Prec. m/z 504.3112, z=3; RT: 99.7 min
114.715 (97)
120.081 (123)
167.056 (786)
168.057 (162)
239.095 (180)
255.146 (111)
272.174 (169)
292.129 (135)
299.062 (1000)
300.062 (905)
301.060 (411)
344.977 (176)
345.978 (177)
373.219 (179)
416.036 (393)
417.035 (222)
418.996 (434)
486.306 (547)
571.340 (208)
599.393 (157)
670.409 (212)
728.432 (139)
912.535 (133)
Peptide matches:
#1 KTLDIVLELITPR [99%]
Modified residues: none | Elemental formula: C69H123N17O20 | Mass error: -0.8 ppm | Bond coverage: 7 of 12 | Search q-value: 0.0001
Interpreted peaks: 272.174 = y(2); 373.219 = y(3); 486.306 = y(4); 599.393 = y(5); 728.432 = y(6); 571.340 = b(5); 670.409 = b(6); 912.535 = b(8); 255.146 = y(2)-NH3

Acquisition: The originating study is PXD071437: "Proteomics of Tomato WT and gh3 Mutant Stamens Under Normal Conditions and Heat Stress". In terms of species, the sample is from Solanum lycopersicum. Conditions of this sample: strain: Micro-Tom; material: stamens from 10 mm floral buds. Enzyme used for proteolysis: trypsin. Instrument for these spectra: Q Exactive.